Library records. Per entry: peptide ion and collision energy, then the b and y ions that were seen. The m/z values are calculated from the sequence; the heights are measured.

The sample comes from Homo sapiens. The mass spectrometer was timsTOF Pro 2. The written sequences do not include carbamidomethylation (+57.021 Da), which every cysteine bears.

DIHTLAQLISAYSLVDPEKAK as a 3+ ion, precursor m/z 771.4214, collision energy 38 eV
mz[218.150]=0.19 [y2]  mz[286.674]=0.19 [y5^2+]  mz[326.177]=0.17 [b6^2+]  mz[346.245]=0.09 [y3]  mz[366.177]=0.14 [b3]  mz[390.206]=0.13 [b7^2+]
mz[446.748]=0.31 [b8^2+]  mz[450.263]=0.20 [y8^2+]  mz[467.225]=0.24 [b4]  mz[475.287]=0.14 [y4]  mz[493.779]=0.20 [y9^2+]  mz[503.290]=0.30 [b9^2+]
mz[546.806]=0.15 [b10^2+]  mz[572.340]=0.70 [y5]  mz[575.311]=0.10 [y10^2+]  mz[580.309]=0.19 [b5]  mz[582.325]=0.18 [b11^2+]  mz[610.830]=0.14 [y11^2+]
mz[651.346]=0.15 [b6]  mz[654.346]=0.20 [y12^2+]  mz[663.856]=0.14 [b12^2+]  mz[687.367]=0.34 [y6]  mz[707.372]=0.18 [b13^2+]  mz[710.888]=0.15 [y13^2+]
mz[767.430]=0.08 [y14^2+]  mz[779.405]=0.86 [b7]  mz[786.436]=0.45 [y7]  mz[813.448]=0.10 [b15^2+]  mz[831.459]=0.23 [y15^2+]  mz[866.978]=0.19 [y16^2+]
mz[892.489]=1.00 [b8]  mz[899.520]=0.22 [y8]  mz[923.520]=0.24 [y17^2+]  mz[974.044]=0.14 [y18^2+]  mz[984.010]=0.13 [b18^2+]  mz[986.552]=0.63 [y9]
mz[1005.573]=0.17 [b9]  mz[1042.573]=0.15 [y19^2+]  mz[1083.576]=0.14 [b20^2+]  mz[1092.605]=0.09 [b10]  mz[1149.615]=0.30 [y10]  mz[1163.642]=0.12 [b11]
mz[1220.652]=0.15 [y11]  mz[1307.684]=0.32 [y12]  mz[1326.705]=0.09 [b12]  mz[1420.768]=0.09 [y13]

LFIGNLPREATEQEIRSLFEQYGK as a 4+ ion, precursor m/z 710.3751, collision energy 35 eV
mz[261.160]=0.76 [b2]  mz[367.198]=0.66 [y3]  mz[374.244]=0.63 [b3]  mz[431.265]=0.53 [b4]  mz[495.256]=1.00 [y4]  mz[545.308]=0.42 [b5]
mz[556.317]=0.51 [b10^2+]  mz[620.838]=0.85 [y10^2+]  mz[624.299]=0.57 [y5]  mz[658.392]=0.40 [b6]  mz[685.359]=0.50 [y11^2+]  mz[749.388]=0.53 [y12^2+]
mz[755.445]=0.22 [b7]  mz[771.367]=0.39 [y6]  mz[799.912]=0.92 [b14^2+]  mz[813.910]=0.44 [y13^2+]  mz[864.434]=0.38 [y14^2+]  mz[884.451]=0.46 [y7]
mz[964.473]=0.66 [y16^2+]  mz[971.483]=0.57 [y8]  mz[978.021]=0.46 [b17^2+]  mz[1034.563]=0.43 [b18^2+]  mz[1042.524]=0.33 [y17^2+]  mz[1108.097]=0.38 [b19^2+]
mz[1127.584]=0.48 [y9]  mz[1172.618]=0.28 [b20^2+]  mz[1204.614]=0.35 [y20^2+]  mz[1233.125]=0.32 [y21^2+]  mz[1497.770]=0.27 [y12]

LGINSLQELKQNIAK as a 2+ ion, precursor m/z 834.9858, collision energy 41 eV
mz[284.197]=0.16 [b3]  mz[331.234]=0.33 [y3]  mz[398.240]=0.44 [b4]  mz[445.277]=0.44 [y4]  mz[485.272]=0.36 [b5]  mz[573.336]=0.42 [y5]
mz[598.356]=0.37 [b6]  mz[701.430]=0.99 [y6]  mz[726.414]=1.00 [b7]  mz[814.515]=0.47 [y7]  mz[855.457]=0.50 [b8]  mz[943.557]=0.30 [y8]
mz[968.541]=0.13 [b9]  mz[1071.616]=0.33 [y9]  mz[1096.636]=0.28 [b10]  mz[1184.700]=0.24 [y10]  mz[1224.695]=0.21 [b11]  mz[1271.732]=0.26 [y11]
mz[1338.738]=0.08 [b12]  mz[1385.775]=0.24 [y12]  mz[1451.822]=0.39 [b13]  mz[1522.859]=0.27 [b14]

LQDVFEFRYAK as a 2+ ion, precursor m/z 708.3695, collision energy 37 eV
mz[242.150]=0.44 [b2]  mz[357.177]=0.46 [b3]  mz[456.245]=0.25 [b4]  mz[537.314]=0.34 [y4]  mz[603.314]=0.34 [b5]  mz[684.383]=0.48 [y5]
mz[732.356]=0.23 [b6]  mz[813.425]=0.10 [y6]  mz[960.494]=1.00 [y7]  mz[1035.526]=0.10 [b8]  mz[1059.562]=0.21 [y8]  mz[1174.589]=0.48 [y9]
mz[1198.589]=0.33 [b9]  mz[1269.626]=0.21 [b10]  mz[1302.648]=0.19 [y10]

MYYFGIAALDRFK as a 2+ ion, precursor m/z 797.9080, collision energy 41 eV
mz[295.111]=0.72 [b2]  mz[450.282]=0.61 [y3]  mz[458.174]=0.34 [b3]  mz[565.309]=0.42 [y4]  mz[605.243]=0.37 [b4]  mz[662.264]=0.78 [b5]
mz[678.393]=0.55 [y5]  mz[749.430]=0.66 [y6]  mz[775.348]=0.82 [b6]  mz[820.468]=0.74 [y7]  mz[917.423]=0.49 [b8]  mz[933.552]=0.34 [y8]
mz[990.573]=1.00 [y9]  mz[1137.641]=0.12 [y10]  mz[1145.534]=0.33 [b10]  mz[1300.705]=0.22 [y11]  mz[1301.635]=0.37 [b11]  mz[1463.768]=0.27 [y12]

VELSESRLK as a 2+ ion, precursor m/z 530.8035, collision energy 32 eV
mz[229.118]=0.15 [b2]  mz[342.202]=0.08 [b3]  mz[416.298]=0.10 [y3]  mz[429.234]=0.11 [b4]  mz[503.330]=0.26 [y4]  mz[632.373]=0.05 [y5]
mz[719.405]=1.00 [y6]  mz[801.410]=0.07 [b7]  mz[832.489]=0.67 [y7]  mz[914.494]=0.05 [b8]  mz[961.531]=0.07 [y8]

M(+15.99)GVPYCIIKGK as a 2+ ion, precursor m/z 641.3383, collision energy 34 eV
mz[304.133]=0.26 [b3]  mz[332.229]=0.12 [y3]  mz[445.313]=0.17 [y4]  mz[558.397]=0.13 [y5]  mz[718.428]=0.13 [y6]  mz[724.279]=0.11 [b6]
mz[837.363]=0.12 [b7]  mz[881.491]=0.21 [y7]  mz[950.447]=0.11 [b8]  mz[978.544]=1.00 [y8]  mz[1077.613]=0.10 [y9]  mz[1078.542]=0.06 [b9]
mz[1134.634]=0.01 [y10]  mz[1135.564]=0.06 [b10]

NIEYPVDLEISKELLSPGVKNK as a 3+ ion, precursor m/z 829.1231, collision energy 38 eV
mz[228.134]=0.48 [b2]  mz[357.177]=1.00 [b3]  mz[389.251]=0.37 [y3]  mz[520.240]=0.41 [b4]  mz[606.869]=0.24 [y11^2+]  mz[617.293]=0.17 [b5]
mz[642.393]=0.35 [y6]  mz[716.361]=0.37 [b6]  mz[729.425]=0.24 [y7]  mz[771.448]=0.28 [y14^2+]  mz[822.430]=0.46 [b14^2+]  mz[827.991]=0.41 [y15^2+]
mz[842.509]=0.29 [y8]  mz[885.504]=0.30 [y16^2+]  mz[935.038]=0.32 [y17^2+]  mz[944.472]=0.23 [b8]  mz[983.565]=0.38 [y18^2+]  mz[999.525]=0.25 [b18^2+]
mz[1065.096]=0.67 [y19^2+]  mz[1129.618]=0.96 [y20^2+]  mz[1212.731]=0.15 [y11]  mz[1299.763]=0.17 [y12]  mz[1412.847]=0.08 [y13]  mz[1541.890]=0.10 [y14]

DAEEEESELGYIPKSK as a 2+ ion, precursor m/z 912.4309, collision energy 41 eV
mz[362.240]=0.71 [y3]  mz[459.293]=1.00 [y4]  mz[703.242]=0.56 [b6]  mz[1034.588]=0.21 [y9]  mz[1365.569]=0.89 [b12]

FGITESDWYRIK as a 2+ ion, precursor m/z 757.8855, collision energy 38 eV
mz[416.298]=0.32 [y3]  mz[548.271]=0.80 [b5]  mz[579.361]=0.79 [y4]  mz[750.330]=0.56 [b7]  mz[765.441]=0.52 [y5]  mz[880.468]=0.90 [y6]
mz[967.500]=1.00 [y7]  mz[1096.542]=0.92 [y8]  mz[1197.590]=0.65 [y9]

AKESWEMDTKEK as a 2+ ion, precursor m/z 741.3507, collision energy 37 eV
mz[404.250]=0.76 [y3]  mz[505.298]=0.88 [y4]  mz[602.293]=0.85 [b5]  mz[751.365]=1.00 [y6]  mz[862.376]=0.77 [b7]  mz[880.408]=0.45 [y7]
mz[977.403]=0.46 [b8]  mz[1066.487]=0.21 [y8]  mz[1153.519]=0.10 [y9]  mz[1282.562]=0.69 [y10]